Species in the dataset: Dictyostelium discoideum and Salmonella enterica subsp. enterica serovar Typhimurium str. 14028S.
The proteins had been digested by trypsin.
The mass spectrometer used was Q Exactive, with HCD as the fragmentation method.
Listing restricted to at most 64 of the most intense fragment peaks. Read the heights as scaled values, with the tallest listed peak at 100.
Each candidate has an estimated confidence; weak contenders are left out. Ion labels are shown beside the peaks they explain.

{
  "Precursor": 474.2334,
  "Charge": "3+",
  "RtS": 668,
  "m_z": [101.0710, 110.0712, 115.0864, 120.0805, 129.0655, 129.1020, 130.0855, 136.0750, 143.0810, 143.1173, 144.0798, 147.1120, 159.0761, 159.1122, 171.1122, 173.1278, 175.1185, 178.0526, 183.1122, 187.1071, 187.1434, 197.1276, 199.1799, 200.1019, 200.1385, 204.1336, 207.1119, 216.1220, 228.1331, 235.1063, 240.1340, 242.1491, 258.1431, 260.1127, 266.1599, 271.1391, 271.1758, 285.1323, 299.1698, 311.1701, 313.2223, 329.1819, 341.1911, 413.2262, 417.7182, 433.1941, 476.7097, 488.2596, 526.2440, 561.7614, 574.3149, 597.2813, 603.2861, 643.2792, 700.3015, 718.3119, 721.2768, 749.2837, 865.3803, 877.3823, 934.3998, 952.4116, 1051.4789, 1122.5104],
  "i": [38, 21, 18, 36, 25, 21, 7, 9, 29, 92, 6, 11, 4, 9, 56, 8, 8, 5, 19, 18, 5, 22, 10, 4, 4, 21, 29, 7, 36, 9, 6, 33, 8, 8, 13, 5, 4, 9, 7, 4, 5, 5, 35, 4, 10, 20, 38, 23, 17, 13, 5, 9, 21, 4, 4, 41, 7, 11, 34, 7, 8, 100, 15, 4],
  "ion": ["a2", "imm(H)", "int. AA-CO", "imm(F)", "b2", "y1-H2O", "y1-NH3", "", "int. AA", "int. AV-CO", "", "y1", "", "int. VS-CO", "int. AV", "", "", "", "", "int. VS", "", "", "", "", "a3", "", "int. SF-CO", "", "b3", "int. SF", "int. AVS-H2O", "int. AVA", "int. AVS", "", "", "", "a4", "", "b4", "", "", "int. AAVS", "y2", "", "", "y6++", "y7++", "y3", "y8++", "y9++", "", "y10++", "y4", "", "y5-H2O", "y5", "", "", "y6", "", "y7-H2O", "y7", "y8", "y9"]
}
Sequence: GAVAAVSFDDFH[+57.0215]K
P(correct): 0.70